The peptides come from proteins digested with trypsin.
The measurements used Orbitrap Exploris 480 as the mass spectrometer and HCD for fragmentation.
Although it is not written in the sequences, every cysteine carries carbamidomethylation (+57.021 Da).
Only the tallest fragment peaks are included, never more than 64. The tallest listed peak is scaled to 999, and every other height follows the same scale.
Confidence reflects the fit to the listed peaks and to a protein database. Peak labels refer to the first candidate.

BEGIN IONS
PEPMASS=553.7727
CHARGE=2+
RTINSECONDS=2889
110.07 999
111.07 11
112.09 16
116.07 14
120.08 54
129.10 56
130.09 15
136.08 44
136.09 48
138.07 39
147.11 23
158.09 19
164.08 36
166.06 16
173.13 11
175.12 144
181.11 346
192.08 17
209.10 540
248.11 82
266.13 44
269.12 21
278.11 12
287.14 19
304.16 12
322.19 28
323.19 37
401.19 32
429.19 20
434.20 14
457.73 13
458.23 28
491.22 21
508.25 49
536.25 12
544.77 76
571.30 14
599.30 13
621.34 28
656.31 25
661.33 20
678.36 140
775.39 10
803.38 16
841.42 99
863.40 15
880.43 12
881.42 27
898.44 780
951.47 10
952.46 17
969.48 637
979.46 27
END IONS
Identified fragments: 175.12 y1 +R, 304.16 y2 +E, 508.25 y4 +GF, 621.34 y5 +L, 678.36 y6 +G, 841.42 y7 +Y, 898.44 y8 +G, 969.48 y9 +A, 209.10 b2 +HA, 266.13 b3 +G, 429.19 b4 +Y, 599.30 b6 +GL, 656.31 b7 +G, 803.38 b8 +F, 158.09 y1-NH3, 287.14 y2-NH3, 434.20 y3-NH3, 491.22 y4-NH3, 661.33 y6-NH3, 880.43 y8-H2O, 881.42 y8-NH3, 951.47 y9-H2O, 952.46 y9-NH3, 248.11 b3-H2O, 181.11 a2, 401.19 a4, 571.30 a6, 775.39 a8, 544.77 parent-H2O 2+, 278.11 internal GYG, 110.07 imm(H), 112.09 imm(R-NH3), 120.08 imm(F), 136.08 imm(Y)
Rank 1: HAGYGLGFER
Estimated probability: 99%
Modified residues: none; Formula: C50H71N15O14; Error: +0.3 ppm; Order not fixed by the main ion series: none